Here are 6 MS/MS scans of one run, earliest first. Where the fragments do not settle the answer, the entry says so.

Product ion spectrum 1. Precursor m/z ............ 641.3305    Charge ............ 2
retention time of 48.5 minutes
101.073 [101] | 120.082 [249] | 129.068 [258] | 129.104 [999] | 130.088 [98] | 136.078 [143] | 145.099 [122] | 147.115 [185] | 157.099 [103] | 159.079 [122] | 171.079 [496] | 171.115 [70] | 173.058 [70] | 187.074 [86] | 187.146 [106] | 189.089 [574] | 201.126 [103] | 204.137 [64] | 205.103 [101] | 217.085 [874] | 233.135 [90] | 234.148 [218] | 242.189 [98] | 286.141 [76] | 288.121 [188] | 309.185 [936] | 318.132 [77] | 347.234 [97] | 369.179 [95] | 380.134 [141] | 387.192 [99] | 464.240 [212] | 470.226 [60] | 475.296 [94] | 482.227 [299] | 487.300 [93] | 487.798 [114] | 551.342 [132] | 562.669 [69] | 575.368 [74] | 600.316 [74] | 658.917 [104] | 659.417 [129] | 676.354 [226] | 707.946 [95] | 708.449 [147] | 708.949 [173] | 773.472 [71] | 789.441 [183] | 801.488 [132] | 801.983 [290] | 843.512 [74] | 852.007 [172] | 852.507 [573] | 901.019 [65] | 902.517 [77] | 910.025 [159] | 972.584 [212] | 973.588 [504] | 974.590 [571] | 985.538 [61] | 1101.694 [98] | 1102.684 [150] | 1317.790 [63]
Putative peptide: TMM[+15.9949]IIGMGQVGK
Certainty: 80%
Other possibilities: TM[+15.9949]MIIGMGQVGK, 10%
Assigned peaks (first sequence):
101.073 [101] <imm Q> | 120.082 [249] <?> | 129.068 [258] <?> | 129.104 [999] <y1-H2O> | 130.088 [98] <y1-NH3> | 136.078 [143] <?> | 145.099 [122] <?> | 147.115 [185] <y1> | 157.099 [103] <?> | 159.079 [122] <?> | 171.079 [496] <?> | 171.115 [70] <?> | 173.058 [70] <?> | 187.074 [86] <?> | 187.146 [106] <?> | 189.089 [574] <?> | 201.126 [103] <?> | 204.137 [64] <y2> | 205.103 [101] <a2> | 217.085 [874] <?> | 233.135 [90] <?> | 234.148 [218] <?> | 242.189 [98] <?> | 286.141 [76] <?> | 288.121 [188] <?> | 309.185 [936] <?> | 318.132 [77] <?> | 347.234 [97] <?> | 369.179 [95] <?> | 380.134 [141] <b3> | 387.192 [99] <?> | 464.240 [212] <?> | 470.226 [60] <?> | 475.296 [94] <?> | 482.227 [299] <?> | 487.300 [93] <?> | 487.798 [114] <?> | 551.342 [132] <?> | 562.669 [69] <?> | 575.368 [74] <?> | 600.316 [74] <?> | 658.917 [104] <?> | 659.417 [129] <?> | 676.354 [226] <y7> | 707.946 [95] <?> | 708.449 [147] <?> | 708.949 [173] <?> | 773.472 [71] <?> | 789.441 [183] <y8> | 801.488 [132] <?> | 801.983 [290] <?> | 843.512 [74] <?> | 852.007 [172] <?> | 852.507 [573] <?> | 901.019 [65] <?> | 902.517 [77] <y9> | 910.025 [159] <?> | 972.584 [212] <?> | 973.588 [504] <?> | 974.590 [571] <?> | 985.538 [61] <?> | 1101.694 [98] <?> | 1102.684 [150] <?> | 1317.790 [63] <?>

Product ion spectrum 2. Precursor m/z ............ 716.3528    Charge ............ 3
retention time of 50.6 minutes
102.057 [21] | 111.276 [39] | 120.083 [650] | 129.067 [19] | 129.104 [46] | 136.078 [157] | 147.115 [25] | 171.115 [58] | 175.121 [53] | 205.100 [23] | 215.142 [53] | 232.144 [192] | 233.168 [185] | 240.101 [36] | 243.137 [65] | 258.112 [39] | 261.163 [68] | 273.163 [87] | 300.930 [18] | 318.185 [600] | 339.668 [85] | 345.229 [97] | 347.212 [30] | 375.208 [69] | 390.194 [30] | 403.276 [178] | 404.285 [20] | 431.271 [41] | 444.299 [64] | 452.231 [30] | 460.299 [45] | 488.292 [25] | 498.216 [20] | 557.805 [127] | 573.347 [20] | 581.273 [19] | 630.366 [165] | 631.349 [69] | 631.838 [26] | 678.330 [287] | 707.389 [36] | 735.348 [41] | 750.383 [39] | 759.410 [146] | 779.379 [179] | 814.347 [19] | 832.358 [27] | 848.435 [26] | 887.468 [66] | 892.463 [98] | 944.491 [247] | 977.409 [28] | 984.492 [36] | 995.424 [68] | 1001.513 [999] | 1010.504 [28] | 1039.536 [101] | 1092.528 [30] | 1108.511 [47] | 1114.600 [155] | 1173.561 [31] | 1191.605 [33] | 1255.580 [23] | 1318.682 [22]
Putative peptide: EMKEQDAYIFITPEYNR
Certainty: 99%
Assigned peaks:
102.057 [21] <a1> | 111.276 [39] <?> | 120.083 [650] <imm F> | 129.067 [19] <?> | 129.104 [46] <?> | 136.078 [157] <imm Y> | 147.115 [25] <?> | 171.115 [58] <?> | 175.121 [53] <y1> | 205.100 [23] <?> | 215.142 [53] <?> | 232.144 [192] <?> | 233.168 [185] <?> | 240.101 [36] <?> | 243.137 [65] <?> | 258.112 [39] <?> | 261.163 [68] <?> | 273.163 [87] <?> | 300.930 [18] <?> | 318.185 [600] <?> | 339.668 [85] <y5^2> | 345.229 [97] <?> | 347.212 [30] <?> | 375.208 [69] <?> | 390.194 [30] <y6^2> | 403.276 [178] <?> | 404.285 [20] <?> | 431.271 [41] <?> | 444.299 [64] <?> | 452.231 [30] <y3> | 460.299 [45] <?> | 488.292 [25] <?> | 498.216 [20] <b8^2> | 557.805 [127] <?> | 573.347 [20] <?> | 581.273 [19] <y4> | 630.366 [165] <?> | 631.349 [69] <?> | 631.838 [26] <?> | 678.330 [287] <y5> | 707.389 [36] <?> | 735.348 [41] <?> | 750.383 [39] <?> | 759.410 [146] <?> | 779.379 [179] <y6> | 814.347 [19] <b7-H2O> | 832.358 [27] <b7> | 848.435 [26] <?> | 887.468 [66] <?> | 892.463 [98] <y7> | 944.491 [247] <?> | 977.409 [28] <b8-H2O> | 984.492 [36] <?> | 995.424 [68] <b8> | 1001.513 [999] <?> | 1010.504 [28] <?> | 1039.536 [101] <y8> | 1092.528 [30] <?> | 1108.511 [47] <b9> | 1114.600 [155] <?> | 1173.561 [31] <?> | 1191.605 [33] <?> | 1255.580 [23] <b10> | 1318.682 [22] <?>
Probable second peptide in the scan: LGFIGGQEGEVIGR (2+), giving b2 171.12, y2 232.14, b3 318.19, y3 345.23, b4 431.27, y4 444.30, b5 488.29, y5 573.35, y6 630.37, y7 759.41, y8 887.47, y9 944.49, y10 1001.51, y11 1114.60

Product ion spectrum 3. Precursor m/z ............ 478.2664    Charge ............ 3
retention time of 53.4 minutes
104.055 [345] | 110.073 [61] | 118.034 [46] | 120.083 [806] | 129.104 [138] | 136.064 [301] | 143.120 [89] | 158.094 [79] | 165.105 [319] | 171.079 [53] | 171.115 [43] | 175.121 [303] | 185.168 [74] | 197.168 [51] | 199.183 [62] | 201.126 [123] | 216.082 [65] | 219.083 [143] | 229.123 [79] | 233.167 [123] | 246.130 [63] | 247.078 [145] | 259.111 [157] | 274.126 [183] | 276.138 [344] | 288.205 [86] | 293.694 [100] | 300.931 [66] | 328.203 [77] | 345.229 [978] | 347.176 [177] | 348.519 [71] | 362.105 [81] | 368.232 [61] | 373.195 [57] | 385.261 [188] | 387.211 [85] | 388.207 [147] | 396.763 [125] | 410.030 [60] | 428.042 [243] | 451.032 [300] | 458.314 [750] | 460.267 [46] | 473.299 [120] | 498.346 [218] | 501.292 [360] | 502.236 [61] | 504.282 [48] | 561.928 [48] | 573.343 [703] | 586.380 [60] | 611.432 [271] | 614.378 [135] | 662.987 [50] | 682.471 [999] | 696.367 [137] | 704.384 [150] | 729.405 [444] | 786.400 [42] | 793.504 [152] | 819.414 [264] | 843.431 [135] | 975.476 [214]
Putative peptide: KVC[+57.0215]LIDMDIGLR
Certainty: 99%
Assigned peaks:
104.055 [345] <imm M> | 110.073 [61] <?> | 118.034 [46] <?> | 120.083 [806] <?> | 129.104 [138] <?> | 136.064 [301] <?> | 143.120 [89] <int IG-CO> | 158.094 [79] <y1-NH3> | 165.105 [319] <?> | 171.079 [53] <?> | 171.115 [43] <int IG> | 175.121 [303] <y1> | 185.168 [74] <?> | 197.168 [51] <?> | 199.183 [62] <?> | 201.126 [123] <int ID-CO> | 216.082 [65] <?> | 219.083 [143] <int DM-CO> | 229.123 [79] <int ID> | 233.167 [123] <?> | 246.130 [63] <int C[+57.0215]L-CO> | 247.078 [145] <int DM> | 259.111 [157] <?> | 274.126 [183] <int C[+57.0215]L> | 276.138 [344] <?> | 288.205 [86] <y2> | 293.694 [100] <?> | 300.931 [66] <?> | 328.203 [77] <y3-NH3> | 345.229 [978] <y3> | 347.176 [177] <?> | 348.519 [71] <?> | 362.105 [81] <int DMD> | 368.232 [61] <?> | 373.195 [57] <int VC[+57.0215]L> | 385.261 [188] <?> | 387.211 [85] <int C[+57.0215]LI> | 388.207 [147] <b3> | 396.763 [125] <?> | 410.030 [60] <?> | 428.042 [243] <?> | 451.032 [300] <?> | 458.314 [750] <y4> | 460.267 [46] <?> | 473.299 [120] <a4> | 498.346 [218] <?> | 501.292 [360] <b4> | 502.236 [61] <int C[+57.0215]LID> | 504.282 [48] <?> | 561.928 [48] <?> | 573.343 [703] <y5> | 586.380 [60] <a5> | 611.432 [271] <?> | 614.378 [135] <b5> | 662.987 [50] <?> | 682.471 [999] <?> | 696.367 [137] <?> | 704.384 [150] <y6> | 729.405 [444] <b6> | 786.400 [42] <?> | 793.504 [152] <?> | 819.414 [264] <y7> | 843.431 [135] <?> | 975.476 [214] <b8>

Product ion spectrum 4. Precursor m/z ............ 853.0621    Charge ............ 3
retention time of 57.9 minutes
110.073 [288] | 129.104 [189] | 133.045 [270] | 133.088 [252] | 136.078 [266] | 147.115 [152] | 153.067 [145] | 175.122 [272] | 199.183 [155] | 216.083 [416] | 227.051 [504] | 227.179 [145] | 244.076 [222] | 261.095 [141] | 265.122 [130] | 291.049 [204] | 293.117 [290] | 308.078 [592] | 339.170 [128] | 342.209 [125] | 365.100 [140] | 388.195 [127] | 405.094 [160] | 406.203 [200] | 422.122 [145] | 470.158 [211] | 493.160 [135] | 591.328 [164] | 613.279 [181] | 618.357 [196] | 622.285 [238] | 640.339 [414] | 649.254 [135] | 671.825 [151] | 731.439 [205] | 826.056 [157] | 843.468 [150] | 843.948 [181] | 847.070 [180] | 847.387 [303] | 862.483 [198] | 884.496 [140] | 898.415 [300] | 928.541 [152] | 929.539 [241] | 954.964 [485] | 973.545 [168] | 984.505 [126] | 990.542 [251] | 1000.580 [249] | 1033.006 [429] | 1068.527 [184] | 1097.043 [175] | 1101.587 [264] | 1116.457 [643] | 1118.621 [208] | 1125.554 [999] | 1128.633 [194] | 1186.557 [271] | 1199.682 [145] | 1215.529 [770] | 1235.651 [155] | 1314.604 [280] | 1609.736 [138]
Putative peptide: C[+57.0215]M[+15.9949]GGAGVISVASHVVGNEMSEMYR
Certainty: 90%
Assigned peaks:
110.073 [288] <imm H> | 129.104 [189] <?> | 133.045 [270] <a1> | 133.088 [252] <?> | 136.078 [266] <imm Y> | 147.115 [152] <?> | 153.067 [145] <?> | 175.122 [272] <y1> | 199.183 [155] <?> | 216.083 [416] <?> | 227.051 [504] <?> | 227.179 [145] <?> | 244.076 [222] <b2-CH4SO> | 261.095 [141] <int EM> | 265.122 [130] <?> | 291.049 [204] <?> | 293.117 [290] <?> | 308.078 [592] <b2> | 339.170 [128] <?> | 342.209 [125] <?> | 365.100 [140] <b3> | 388.195 [127] <?> | 405.094 [160] <?> | 406.203 [200] <?> | 422.122 [145] <b4> | 470.158 [211] <?> | 493.160 [135] <b5> | 591.328 [164] <?> | 613.279 [181] <b13-H2O^2> | 618.357 [196] <?> | 622.285 [238] <b13^2> | 640.339 [414] <?> | 649.254 [135] <b7> | 671.825 [151] <b14^2> | 731.439 [205] <?> | 826.056 [157] <?> | 843.468 [150] <?> | 843.948 [181] <?> | 847.070 [180] <precursor-H2O^3> | 847.387 [303] <precursor-NH3^3> | 862.483 [198] <?> | 884.496 [140] <?> | 898.415 [300] <y16^2> | 928.541 [152] <?> | 929.539 [241] <?> | 954.964 [485] <y17^2> | 973.545 [168] <?> | 984.505 [126] <?> | 990.542 [251] <?> | 1000.580 [249] <?> | 1033.006 [429] <y19^2> | 1068.527 [184] <y20^2> | 1097.043 [175] <y21^2> | 1101.587 [264] <?> | 1116.457 [643] <y9> | 1118.621 [208] <?> | 1125.554 [999] <y22^2> | 1128.633 [194] <?> | 1186.557 [271] <?> | 1199.682 [145] <?> | 1215.529 [770] <y10> | 1235.651 [155] <?> | 1314.604 [280] <y11> | 1609.736 [138] <y14>

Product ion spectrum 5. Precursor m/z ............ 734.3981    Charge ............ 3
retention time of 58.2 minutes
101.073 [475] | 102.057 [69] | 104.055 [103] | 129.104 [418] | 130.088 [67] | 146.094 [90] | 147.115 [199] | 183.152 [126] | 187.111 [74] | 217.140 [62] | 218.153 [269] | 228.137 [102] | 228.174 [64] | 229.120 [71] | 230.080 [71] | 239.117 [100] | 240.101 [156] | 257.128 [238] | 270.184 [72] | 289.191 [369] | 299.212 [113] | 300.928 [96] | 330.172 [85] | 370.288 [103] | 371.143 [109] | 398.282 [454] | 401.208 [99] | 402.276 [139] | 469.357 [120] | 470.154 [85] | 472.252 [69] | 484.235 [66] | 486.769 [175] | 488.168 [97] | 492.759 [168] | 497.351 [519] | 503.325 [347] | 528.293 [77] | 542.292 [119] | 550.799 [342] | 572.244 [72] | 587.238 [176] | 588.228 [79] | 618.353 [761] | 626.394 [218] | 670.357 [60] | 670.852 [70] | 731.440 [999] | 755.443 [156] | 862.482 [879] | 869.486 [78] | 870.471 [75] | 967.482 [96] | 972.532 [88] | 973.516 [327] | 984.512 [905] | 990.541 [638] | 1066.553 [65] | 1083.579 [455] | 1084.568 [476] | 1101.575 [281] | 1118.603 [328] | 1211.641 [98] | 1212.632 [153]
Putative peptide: KVAVVEENDVQQMIDTLAAK
Certainty: 99%
Assigned peaks:
101.073 [475] <imm Q> | 102.057 [69] <imm E> | 104.055 [103] <imm M> | 129.104 [418] <y1-H2O> | 130.088 [67] <y1-NH3> | 146.094 [90] <?> | 147.115 [199] <y1> | 183.152 [126] <?> | 187.111 [74] <?> | 217.140 [62] <?> | 218.153 [269] <y2> | 228.137 [102] <int VQ> | 228.174 [64] <b2> | 229.120 [71] <int VE> | 230.080 [71] <int ND> | 239.117 [100] <?> | 240.101 [156] <?> | 257.128 [238] <int QQ> | 270.184 [72] <int VAV> | 289.191 [369] <y3> | 299.212 [113] <b3> | 300.928 [96] <?> | 330.172 [85] <int IDT> | 370.288 [103] <a4> | 371.143 [109] <?> | 398.282 [454] <b4> | 401.208 [99] <int DTLA> | 402.276 [139] <y4> | 469.357 [120] <a5> | 470.154 [85] <?> | 472.252 [69] <?> | 484.235 [66] <?> | 486.769 [175] <y9-H2O^2> | 488.168 [97] <int EEND> | 492.759 [168] <b9^2> | 497.351 [519] <b5> | 503.325 [347] <y5> | 528.293 [77] <?> | 542.292 [119] <b10^2> | 550.799 [342] <y10-H2O^2> | 572.244 [72] <?> | 587.238 [176] <?> | 588.228 [79] <?> | 618.353 [761] <y6> | 626.394 [218] <b6> | 670.357 [60] <b12^2> | 670.852 [70] <b12^2 13C> | 731.440 [999] <y7> | 755.443 [156] <b7> | 862.482 [879] <y8> | 869.486 [78] <b8> | 870.471 [75] <?> | 967.482 [96] <b9-NH3> | 972.532 [88] <y9-H2O> | 973.516 [327] <y9-NH3> | 984.512 [905] <b9> | 990.541 [638] <y9> | 1066.553 [65] <b10-NH3> | 1083.579 [455] <b10> | 1084.568 [476] <?> | 1101.575 [281] <y10-NH3> | 1118.603 [328] <y10> | 1211.641 [98] <b11> | 1212.632 [153] <?>

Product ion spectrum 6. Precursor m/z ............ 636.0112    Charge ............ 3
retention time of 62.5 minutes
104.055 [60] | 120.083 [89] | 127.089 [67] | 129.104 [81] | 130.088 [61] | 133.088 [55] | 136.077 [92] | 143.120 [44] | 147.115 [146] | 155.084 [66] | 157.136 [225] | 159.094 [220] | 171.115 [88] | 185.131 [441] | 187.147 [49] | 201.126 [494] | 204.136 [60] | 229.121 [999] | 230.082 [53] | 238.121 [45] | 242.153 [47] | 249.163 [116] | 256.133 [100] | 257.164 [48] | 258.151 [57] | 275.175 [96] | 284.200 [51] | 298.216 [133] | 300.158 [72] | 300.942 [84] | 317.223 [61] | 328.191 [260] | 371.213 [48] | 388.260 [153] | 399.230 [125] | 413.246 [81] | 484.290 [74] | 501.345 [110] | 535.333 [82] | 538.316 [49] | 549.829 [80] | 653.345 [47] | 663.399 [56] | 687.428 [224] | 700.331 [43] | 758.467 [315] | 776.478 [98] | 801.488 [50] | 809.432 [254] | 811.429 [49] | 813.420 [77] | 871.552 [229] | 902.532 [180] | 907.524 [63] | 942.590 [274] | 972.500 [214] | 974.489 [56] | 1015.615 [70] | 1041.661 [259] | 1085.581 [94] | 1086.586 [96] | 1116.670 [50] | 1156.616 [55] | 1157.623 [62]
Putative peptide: NDLDKNIWMLQAFIGK
Certainty: 90%
Assigned peaks:
104.055 [60] <imm M> | 120.083 [89] <imm F> | 127.089 [67] <?> | 129.104 [81] <y1-H2O> | 130.088 [61] <y1-NH3> | 133.088 [55] <?> | 136.077 [92] <?> | 143.120 [44] <?> | 147.115 [146] <y1> | 155.084 [66] <?> | 157.136 [225] <?> | 159.094 [220] <imm W> | 171.115 [88] <?> | 185.131 [441] <?> | 187.147 [49] <?> | 201.126 [494] <?> | 204.136 [60] <y2> | 229.121 [999] <?> | 230.082 [53] <b2> | 238.121 [45] <?> | 242.153 [47] <?> | 249.163 [116] <?> | 256.133 [100] <?> | 257.164 [48] <?> | 258.151 [57] <?> | 275.175 [96] <?> | 284.200 [51] <?> | 298.216 [133] <?> | 300.158 [72] <?> | 300.942 [84] <?> | 317.223 [61] <y3> | 328.191 [260] <?> | 371.213 [48] <?> | 388.260 [153] <?> | 399.230 [125] <?> | 413.246 [81] <?> | 484.290 [74] <?> | 501.345 [110] <?> | 535.333 [82] <y5> | 538.316 [49] <?> | 549.829 [80] <?> | 653.345 [47] <?> | 663.399 [56] <y6> | 687.428 [224] <?> | 700.331 [43] <b6> | 758.467 [315] <?> | 776.478 [98] <y7> | 801.488 [50] <?> | 809.432 [254] <?> | 811.429 [49] <?> | 813.420 [77] <b7> | 871.552 [229] <?> | 902.532 [180] <?> | 907.524 [63] <y8> | 942.590 [274] <?> | 972.500 [214] <?> | 974.489 [56] <?> | 1015.615 [70] <?> | 1041.661 [259] <?> | 1085.581 [94] <?> | 1086.586 [96] <?> | 1116.670 [50] <?> | 1156.616 [55] <?> | 1157.623 [62] <?>
Probable second peptide in the scan: IALYGVDFLMK (2+), giving b2 185.13, b3 298.22, y4 538.32, y5 653.35, y7 809.43, y8 972.50, y9 1085.58

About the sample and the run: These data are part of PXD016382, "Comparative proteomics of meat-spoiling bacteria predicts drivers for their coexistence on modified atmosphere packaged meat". Conditions of this sample: material: bacterial cells; medium: meat simulation medium; time: exponential growth phase. Peptides were produced with trypsin as the protease. Setup: Q Exactive HF-X, HCD.